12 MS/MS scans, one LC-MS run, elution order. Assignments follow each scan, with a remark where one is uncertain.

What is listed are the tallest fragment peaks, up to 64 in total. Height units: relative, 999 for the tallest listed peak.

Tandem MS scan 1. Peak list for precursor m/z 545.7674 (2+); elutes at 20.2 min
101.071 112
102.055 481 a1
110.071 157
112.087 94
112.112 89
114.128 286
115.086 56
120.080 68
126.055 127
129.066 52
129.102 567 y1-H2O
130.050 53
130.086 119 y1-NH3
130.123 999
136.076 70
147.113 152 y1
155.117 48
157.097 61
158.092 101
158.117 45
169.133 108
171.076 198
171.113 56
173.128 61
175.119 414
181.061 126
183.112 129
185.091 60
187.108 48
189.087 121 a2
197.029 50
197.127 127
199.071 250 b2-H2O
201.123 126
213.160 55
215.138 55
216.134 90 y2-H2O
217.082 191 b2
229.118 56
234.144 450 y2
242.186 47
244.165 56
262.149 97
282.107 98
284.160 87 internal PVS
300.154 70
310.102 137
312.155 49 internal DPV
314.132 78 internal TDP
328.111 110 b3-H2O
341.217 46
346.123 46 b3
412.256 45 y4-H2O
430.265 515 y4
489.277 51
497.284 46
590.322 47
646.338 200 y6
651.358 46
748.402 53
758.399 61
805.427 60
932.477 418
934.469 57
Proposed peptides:
1. ESEVTDPVSK, 99%
Elemental formula: C45H75N11O20; Taxon: Mus musculus

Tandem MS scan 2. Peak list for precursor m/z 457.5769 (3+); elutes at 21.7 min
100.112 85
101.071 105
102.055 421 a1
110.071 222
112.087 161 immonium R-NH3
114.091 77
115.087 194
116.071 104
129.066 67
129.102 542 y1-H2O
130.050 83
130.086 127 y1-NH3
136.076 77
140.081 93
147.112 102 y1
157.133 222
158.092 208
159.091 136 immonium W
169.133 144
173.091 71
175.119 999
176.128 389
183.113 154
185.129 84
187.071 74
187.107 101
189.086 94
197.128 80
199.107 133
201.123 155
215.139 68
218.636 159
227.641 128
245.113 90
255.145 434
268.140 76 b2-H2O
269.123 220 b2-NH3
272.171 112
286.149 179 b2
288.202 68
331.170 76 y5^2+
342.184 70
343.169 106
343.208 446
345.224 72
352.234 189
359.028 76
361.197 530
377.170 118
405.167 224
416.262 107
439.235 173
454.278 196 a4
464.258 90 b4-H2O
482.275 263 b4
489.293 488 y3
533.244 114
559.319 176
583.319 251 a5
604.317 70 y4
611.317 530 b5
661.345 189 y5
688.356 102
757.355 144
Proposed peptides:
1. ERPVEVGDWRK, 99%
Elemental formula: C60H95N19O18; Taxon: Mus musculus

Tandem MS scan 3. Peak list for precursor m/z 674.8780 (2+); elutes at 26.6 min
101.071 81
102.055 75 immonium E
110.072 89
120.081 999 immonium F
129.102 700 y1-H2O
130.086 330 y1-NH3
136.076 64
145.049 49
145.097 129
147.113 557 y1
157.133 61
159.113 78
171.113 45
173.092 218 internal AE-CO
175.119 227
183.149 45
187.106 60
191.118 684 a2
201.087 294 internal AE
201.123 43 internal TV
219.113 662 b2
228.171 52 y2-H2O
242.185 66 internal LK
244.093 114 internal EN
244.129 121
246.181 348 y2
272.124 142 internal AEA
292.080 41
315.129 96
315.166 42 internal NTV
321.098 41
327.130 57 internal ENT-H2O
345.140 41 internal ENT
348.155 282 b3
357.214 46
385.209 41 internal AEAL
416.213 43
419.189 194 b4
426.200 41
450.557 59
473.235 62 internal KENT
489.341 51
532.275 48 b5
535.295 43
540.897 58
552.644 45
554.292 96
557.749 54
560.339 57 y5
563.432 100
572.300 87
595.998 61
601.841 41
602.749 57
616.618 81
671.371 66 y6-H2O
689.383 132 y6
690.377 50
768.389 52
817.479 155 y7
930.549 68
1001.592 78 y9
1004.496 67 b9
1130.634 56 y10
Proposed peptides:
1. FAEALKENTVVK, 99%
Elemental formula: C61H101N15O19; Taxon: Mus musculus

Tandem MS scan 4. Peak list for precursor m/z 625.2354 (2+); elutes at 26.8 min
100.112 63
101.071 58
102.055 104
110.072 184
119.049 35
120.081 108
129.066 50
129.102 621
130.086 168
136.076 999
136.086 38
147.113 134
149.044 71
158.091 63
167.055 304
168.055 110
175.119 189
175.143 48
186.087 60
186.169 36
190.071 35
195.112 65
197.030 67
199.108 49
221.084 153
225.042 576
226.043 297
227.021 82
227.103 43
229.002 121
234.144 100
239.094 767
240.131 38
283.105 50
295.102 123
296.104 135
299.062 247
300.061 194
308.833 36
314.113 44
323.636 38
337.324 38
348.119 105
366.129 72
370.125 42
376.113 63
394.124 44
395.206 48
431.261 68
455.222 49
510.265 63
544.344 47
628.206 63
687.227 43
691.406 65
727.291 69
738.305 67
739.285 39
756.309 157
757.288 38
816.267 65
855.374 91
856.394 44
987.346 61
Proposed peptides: no peptide assigned

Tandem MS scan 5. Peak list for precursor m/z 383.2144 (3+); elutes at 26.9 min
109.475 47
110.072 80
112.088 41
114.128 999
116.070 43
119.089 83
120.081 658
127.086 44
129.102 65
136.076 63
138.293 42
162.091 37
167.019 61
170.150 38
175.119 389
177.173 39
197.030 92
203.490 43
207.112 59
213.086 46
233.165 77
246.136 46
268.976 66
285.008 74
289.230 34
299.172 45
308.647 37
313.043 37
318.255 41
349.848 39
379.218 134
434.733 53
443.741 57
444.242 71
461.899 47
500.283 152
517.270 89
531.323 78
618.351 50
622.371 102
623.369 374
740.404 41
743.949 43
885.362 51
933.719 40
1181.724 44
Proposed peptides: no confident match

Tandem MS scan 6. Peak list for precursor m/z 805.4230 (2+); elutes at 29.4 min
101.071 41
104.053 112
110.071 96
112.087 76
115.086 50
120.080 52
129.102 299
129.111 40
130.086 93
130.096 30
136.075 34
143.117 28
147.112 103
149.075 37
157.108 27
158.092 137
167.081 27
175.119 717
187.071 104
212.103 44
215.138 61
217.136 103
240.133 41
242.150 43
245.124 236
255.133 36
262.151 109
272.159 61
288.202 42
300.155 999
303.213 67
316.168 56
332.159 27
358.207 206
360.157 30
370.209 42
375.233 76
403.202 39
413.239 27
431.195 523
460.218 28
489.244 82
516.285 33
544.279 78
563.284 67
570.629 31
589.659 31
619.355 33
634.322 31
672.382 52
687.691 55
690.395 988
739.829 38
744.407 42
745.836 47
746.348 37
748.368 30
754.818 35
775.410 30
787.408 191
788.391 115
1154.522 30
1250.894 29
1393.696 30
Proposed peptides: no reliable match

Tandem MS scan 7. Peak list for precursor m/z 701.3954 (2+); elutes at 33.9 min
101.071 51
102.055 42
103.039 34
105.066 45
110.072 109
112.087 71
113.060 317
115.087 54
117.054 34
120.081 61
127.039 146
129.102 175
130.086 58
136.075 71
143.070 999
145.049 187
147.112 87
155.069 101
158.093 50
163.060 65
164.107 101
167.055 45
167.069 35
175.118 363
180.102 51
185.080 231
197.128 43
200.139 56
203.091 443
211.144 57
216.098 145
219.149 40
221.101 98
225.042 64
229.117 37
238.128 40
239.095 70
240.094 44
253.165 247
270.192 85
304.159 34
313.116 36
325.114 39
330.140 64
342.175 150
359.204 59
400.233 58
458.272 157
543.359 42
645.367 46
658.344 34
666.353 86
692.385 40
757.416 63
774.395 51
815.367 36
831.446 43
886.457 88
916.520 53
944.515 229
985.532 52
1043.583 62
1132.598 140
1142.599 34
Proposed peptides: no confident match

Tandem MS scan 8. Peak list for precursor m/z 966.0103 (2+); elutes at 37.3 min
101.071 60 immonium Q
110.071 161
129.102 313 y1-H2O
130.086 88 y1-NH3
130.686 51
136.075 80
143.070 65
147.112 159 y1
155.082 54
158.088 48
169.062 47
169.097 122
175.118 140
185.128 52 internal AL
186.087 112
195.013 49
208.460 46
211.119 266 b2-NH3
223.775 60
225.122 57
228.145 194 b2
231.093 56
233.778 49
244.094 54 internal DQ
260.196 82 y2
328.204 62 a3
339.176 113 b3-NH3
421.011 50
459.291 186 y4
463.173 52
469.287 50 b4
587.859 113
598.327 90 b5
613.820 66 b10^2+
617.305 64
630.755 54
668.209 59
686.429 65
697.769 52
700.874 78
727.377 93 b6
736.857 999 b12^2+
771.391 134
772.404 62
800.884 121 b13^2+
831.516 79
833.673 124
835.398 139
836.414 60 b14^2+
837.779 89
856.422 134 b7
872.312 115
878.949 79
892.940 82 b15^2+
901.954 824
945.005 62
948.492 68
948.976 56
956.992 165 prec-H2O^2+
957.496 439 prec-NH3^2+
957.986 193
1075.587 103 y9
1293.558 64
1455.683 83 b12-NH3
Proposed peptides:
1. ARQLEEELRTMDQALK, 90%
Elemental formula: C80H139N25O28S

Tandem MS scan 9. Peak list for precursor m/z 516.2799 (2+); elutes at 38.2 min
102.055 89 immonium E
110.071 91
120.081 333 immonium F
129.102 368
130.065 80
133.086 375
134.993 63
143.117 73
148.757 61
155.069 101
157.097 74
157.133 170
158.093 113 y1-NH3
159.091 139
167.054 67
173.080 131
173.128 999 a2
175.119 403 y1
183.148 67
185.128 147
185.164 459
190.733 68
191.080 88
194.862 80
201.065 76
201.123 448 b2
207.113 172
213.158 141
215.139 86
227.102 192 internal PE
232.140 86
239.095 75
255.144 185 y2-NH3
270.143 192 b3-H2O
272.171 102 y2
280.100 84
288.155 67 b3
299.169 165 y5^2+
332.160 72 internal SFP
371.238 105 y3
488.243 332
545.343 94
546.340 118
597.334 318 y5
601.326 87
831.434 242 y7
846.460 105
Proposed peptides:
1. SISFPEVPR, 99%
Elemental formula: C47H74N12O14; Taxon: Mus musculus

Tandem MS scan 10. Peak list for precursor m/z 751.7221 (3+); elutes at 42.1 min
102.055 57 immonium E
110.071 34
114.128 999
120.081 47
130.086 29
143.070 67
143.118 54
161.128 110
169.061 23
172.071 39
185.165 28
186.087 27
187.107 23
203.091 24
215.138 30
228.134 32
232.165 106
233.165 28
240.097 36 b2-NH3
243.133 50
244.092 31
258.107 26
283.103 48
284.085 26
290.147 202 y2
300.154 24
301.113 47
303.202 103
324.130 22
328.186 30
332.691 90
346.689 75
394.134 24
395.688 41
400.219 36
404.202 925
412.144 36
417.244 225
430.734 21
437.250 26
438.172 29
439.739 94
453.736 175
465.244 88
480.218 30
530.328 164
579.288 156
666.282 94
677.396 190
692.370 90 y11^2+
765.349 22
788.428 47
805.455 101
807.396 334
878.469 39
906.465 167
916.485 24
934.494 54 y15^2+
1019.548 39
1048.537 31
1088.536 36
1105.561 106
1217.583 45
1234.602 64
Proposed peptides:
1. QQEELIERYAINIYLSDR, 25%

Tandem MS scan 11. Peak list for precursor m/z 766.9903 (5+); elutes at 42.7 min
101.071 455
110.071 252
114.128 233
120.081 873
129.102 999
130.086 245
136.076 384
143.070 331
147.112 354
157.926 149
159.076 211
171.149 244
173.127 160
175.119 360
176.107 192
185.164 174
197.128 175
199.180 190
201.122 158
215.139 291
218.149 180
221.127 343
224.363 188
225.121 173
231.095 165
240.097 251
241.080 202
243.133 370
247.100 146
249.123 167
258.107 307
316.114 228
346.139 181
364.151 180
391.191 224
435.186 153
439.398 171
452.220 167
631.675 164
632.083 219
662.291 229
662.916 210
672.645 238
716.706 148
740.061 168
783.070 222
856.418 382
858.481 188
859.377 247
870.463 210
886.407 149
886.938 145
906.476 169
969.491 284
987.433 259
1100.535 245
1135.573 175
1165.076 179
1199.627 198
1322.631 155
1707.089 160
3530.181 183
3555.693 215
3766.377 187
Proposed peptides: no confident match

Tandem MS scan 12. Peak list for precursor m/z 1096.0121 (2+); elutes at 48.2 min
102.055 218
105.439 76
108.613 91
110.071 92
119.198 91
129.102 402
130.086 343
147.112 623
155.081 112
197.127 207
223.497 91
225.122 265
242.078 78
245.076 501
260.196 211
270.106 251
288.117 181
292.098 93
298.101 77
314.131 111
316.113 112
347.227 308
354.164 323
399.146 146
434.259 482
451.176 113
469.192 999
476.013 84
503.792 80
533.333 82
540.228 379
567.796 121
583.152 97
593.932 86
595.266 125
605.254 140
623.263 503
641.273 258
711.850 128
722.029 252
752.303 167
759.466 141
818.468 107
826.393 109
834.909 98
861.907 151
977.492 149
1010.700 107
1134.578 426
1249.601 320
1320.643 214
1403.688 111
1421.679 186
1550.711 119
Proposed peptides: not identified

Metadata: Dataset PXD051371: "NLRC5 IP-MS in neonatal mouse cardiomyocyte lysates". Organism(s): Mus musculus. Peptides were produced with trypsin as the protease. Setup: Q Exactive HF, HCD.